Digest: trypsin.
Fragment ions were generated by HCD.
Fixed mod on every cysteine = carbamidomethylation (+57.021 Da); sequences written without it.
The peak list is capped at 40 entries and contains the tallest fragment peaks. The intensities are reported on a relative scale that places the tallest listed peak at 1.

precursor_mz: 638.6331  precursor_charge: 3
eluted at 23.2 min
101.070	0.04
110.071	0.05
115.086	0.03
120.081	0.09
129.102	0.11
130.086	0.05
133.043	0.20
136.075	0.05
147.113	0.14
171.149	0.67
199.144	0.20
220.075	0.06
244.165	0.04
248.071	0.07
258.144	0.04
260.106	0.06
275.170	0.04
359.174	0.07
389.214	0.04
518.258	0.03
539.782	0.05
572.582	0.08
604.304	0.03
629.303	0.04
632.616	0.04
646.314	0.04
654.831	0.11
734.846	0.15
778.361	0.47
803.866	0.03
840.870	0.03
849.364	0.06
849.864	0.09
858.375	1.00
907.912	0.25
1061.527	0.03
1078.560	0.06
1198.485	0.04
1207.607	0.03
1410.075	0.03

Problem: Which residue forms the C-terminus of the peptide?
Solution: That is lysine (K).

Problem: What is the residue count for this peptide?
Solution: Its length is 16 residues.

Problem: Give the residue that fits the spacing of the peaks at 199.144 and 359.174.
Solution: The residue matching the gap of 160.030 is cysteine (C) with carbamidomethylation, residue mass 160.031.

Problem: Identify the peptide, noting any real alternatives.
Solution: VVCSCTEGYRLAENQK
Confidence: high, 99%

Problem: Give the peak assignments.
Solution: Q immonium at 101.070, y1-H2O at 129.102, y1-NH3 at 130.086, C(cam) immonium at 133.043, Y immonium at 136.075, y1 at 147.113, a2 at 171.149, b2 at 199.144, internal CS-CO at 220.075, internal CS at 248.071, y2-NH3 at 258.144, internal VC at 260.106, y2 at 275.170, b3 at 359.174, y3 at 389.214, y4 at 518.258, y9 2+ at 539.782, y14 3+ at 572.582, y10 2+ at 604.304, y11-NH3 2+ at 646.314, y11 2+ at 654.831, y12 2+ at 734.846, y13 2+ at 778.361, y14-H2O 2+ at 849.364, y14-NH3 2+ at 849.864, y14 2+ at 858.375, y15 2+ at 907.912, y9-NH3 at 1061.527, y9 at 1078.560, y10 at 1207.607